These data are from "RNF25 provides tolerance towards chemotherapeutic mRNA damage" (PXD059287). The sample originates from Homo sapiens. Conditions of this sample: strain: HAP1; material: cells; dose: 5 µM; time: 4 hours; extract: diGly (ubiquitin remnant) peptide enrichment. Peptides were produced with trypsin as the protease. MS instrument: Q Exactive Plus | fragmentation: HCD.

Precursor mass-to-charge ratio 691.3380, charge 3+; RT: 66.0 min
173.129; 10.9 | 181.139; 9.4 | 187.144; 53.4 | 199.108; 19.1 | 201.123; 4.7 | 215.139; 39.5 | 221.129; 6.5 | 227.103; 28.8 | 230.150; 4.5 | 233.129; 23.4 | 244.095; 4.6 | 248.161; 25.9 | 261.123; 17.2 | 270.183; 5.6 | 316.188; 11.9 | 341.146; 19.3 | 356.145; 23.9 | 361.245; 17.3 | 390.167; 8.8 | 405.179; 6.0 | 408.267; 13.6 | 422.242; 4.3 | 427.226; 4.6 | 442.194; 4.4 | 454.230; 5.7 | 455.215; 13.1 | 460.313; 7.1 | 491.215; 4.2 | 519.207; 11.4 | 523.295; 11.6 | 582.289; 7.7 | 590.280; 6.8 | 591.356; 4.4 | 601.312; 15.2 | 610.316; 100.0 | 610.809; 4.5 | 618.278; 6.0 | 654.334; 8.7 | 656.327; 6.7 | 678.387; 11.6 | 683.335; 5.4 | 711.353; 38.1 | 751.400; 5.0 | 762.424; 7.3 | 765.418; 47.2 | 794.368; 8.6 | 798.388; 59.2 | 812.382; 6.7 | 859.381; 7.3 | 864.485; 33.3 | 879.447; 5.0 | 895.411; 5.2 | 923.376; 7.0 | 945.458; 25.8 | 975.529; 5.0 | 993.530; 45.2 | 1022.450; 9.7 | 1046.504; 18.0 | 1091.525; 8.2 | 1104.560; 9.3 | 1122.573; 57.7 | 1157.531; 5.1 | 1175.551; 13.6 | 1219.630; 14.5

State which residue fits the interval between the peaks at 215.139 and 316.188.
The interval measures 101.049 and matches threonine (T), residue mass 101.048.

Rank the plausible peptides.
TLTPAGDLQETFSGMDQVR(+6)
Assignment confidence: secure, 99%
Other candidates: none close

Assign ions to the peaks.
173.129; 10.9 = unassigned | 181.139; 9.4 = y1 | 187.144; 53.4 = a2 | 199.108; 19.1 = unassigned | 201.123; 4.7 = unassigned | 215.139; 39.5 = b2 | 221.129; 6.5 = unassigned | 227.103; 28.8 = unassigned | 230.150; 4.5 = unassigned | 233.129; 23.4 = unassigned | 244.095; 4.6 = AGD internal | 248.161; 25.9 = unassigned | 261.123; 17.2 = unassigned | 270.183; 5.6 = unassigned | 316.188; 11.9 = b3 | 341.146; 19.3 = PAGD internal | 356.145; 23.9 = unassigned | 361.245; 17.3 = unassigned | 390.167; 8.8 = unassigned | 405.179; 6.0 = unassigned | 408.267; 13.6 = y3 | 422.242; 4.3 = unassigned | 427.226; 4.6 = unassigned | 442.194; 4.4 = unassigned | 454.230; 5.7 = PAGDL internal | 455.215; 13.1 = unassigned | 460.313; 7.1 = unassigned | 491.215; 4.2 = unassigned | 519.207; 11.4 = unassigned | 523.295; 11.6 = y4 | 582.289; 7.7 = PAGDLQ internal | 590.280; 6.8 = unassigned | 591.356; 4.4 = unassigned | 601.312; 15.2 = unassigned | 610.316; 100.0 = unassigned | 610.809; 4.5 = unassigned | 618.278; 6.0 = unassigned | 654.334; 8.7 = y5 | 656.327; 6.7 = b7 | 678.387; 11.6 = unassigned | 683.335; 5.4 = unassigned | 711.353; 38.1 = y6 | 751.400; 5.0 = b8-H2O | 762.424; 7.3 = unassigned | 765.418; 47.2 = unassigned | 794.368; 8.6 = unassigned | 798.388; 59.2 = y7 | 812.382; 6.7 = unassigned | 859.381; 7.3 = unassigned | 864.485; 33.3 = unassigned | 879.447; 5.0 = unassigned | 895.411; 5.2 = unassigned | 923.376; 7.0 = unassigned | 945.458; 25.8 = y8 | 975.529; 5.0 = unassigned | 993.530; 45.2 = unassigned | 1022.450; 9.7 = unassigned | 1046.504; 18.0 = y9 | 1091.525; 8.2 = unassigned | 1104.560; 9.3 = unassigned | 1122.573; 57.7 = unassigned | 1157.531; 5.1 = y10-H2O | 1175.551; 13.6 = y10 | 1219.630; 14.5 = unassigned

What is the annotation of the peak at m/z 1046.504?
What appears at m/z 1046.504 is y9, namely the last 9 residues (TFSGMDQVR), charge 1+.